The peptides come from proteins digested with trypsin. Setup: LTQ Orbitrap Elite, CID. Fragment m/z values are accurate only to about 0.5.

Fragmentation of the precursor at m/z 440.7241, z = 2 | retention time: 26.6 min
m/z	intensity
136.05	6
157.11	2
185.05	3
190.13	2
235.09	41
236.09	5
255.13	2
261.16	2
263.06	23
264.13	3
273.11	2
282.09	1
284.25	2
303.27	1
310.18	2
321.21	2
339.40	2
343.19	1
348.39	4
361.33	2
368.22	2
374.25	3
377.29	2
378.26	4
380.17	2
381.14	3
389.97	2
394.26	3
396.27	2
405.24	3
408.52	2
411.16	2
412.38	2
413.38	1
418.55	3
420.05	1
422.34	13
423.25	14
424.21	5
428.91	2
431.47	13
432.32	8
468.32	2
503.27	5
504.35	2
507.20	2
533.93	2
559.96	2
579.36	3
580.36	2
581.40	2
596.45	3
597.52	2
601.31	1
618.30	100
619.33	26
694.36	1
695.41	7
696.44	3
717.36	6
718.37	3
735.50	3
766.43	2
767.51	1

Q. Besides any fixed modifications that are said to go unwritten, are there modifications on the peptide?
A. No, none.

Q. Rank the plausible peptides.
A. YVDELNK (98%)

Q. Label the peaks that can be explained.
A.
235.09  a2
261.16  y2
263.06  b2
374.25  y3
378.26  b3
431.47  p-H2O²⁺
503.27  y4
504.35  y4+i
507.20  b4
618.30  y5
619.33  y5+i

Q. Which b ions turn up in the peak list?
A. b2, b3 and b4.

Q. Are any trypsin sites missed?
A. No missed sites.